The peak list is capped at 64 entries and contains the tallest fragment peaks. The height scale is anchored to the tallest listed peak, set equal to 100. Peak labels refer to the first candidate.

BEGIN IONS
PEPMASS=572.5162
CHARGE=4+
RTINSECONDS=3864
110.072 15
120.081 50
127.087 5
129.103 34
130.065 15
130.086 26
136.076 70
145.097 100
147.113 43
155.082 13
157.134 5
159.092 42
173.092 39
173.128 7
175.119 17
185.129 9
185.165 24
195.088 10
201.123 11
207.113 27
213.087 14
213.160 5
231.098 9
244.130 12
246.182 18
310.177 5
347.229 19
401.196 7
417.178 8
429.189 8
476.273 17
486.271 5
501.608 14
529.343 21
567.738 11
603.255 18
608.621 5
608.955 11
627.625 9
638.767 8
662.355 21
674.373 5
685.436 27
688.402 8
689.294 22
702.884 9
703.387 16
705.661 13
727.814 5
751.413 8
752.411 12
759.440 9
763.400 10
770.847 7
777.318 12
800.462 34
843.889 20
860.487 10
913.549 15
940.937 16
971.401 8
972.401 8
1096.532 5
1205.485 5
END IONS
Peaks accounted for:
* 147.11 = y1 +K
* 246.18 = y2 +V
* 347.23 = y3 +T
* 476.27 = y4 +E
* 662.36 = y5 +W
* 763.40 = y6 +T
* 1096.53 = y9 +ADF
* 843.89 = y14(2+)
* 608.62 = y15(3+) +H
* 940.94 = y16(2+) +G
* 627.63 = y16(3+)
* 705.66 = y18(3+) +AY
* 173.09 = b2 +TA
* 244.13 = b3 +A
* 689.29 = b13(2+)
* 129.10 = y1-H2O
* 130.09 = y1-NH3
* 155.08 = b2-H2O
* 145.10 = a2
* 173.13 = int TV-CO
* 195.09 = int GH
* 201.12 = int TV
* 213.09 = int ET-H2O
* 231.10 = int ET
* 417.18 = int TWE
* 429.19 = int AYGH
* 110.07 = Imm-H
* 120.08 = Imm-F
* 136.08 = Imm-Y
* 159.09 = Imm-W
Interpretation: TAAYGHFGRDDADFTWETVK
Confidence: very high
Not ruled out: nothing close
Mods: none; Precursor error: +0.7 ppm; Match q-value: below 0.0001; Protein's organism: Solanum lycopersicum; Precursor neutral mass: 2286.036 Da; Residues whose order the peaks leave open: T1-A2, F7-D11, A12-D13

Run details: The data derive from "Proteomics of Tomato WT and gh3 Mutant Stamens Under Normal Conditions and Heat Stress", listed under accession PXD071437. The origin of the sample is Solanum lycopersicum. Sample details: strain: Micro-Tom; material: stamens from 10 mm floral buds. Digestion: trypsin. The mass spectrometer was Q Exactive.